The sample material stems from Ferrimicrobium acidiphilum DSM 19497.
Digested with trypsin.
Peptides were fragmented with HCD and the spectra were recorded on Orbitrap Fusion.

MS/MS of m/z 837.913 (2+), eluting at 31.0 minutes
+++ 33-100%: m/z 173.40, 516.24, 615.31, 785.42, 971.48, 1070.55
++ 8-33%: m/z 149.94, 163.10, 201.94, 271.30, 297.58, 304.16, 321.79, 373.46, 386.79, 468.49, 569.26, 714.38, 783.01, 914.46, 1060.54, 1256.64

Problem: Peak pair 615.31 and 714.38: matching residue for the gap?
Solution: The difference is 99.07, which corresponds to valine (V), residue mass 99.07.

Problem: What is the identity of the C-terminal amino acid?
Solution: R, arginine.

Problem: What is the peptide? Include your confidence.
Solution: STTESVVGEAVVPDER
Match probability: 99%
Next best: n/a

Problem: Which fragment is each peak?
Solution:
  304.16 y2
  516.24 y4
  615.31 y5
  714.38 y6
  785.42 y7
  914.46 y8
  971.48 y9
  1070.55 y10
  1060.54 b11
  1256.64 b13

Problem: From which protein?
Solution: Ribosome-binding ATPase YchF (ychF, A0A0D8FXZ4), residues 34 to 49.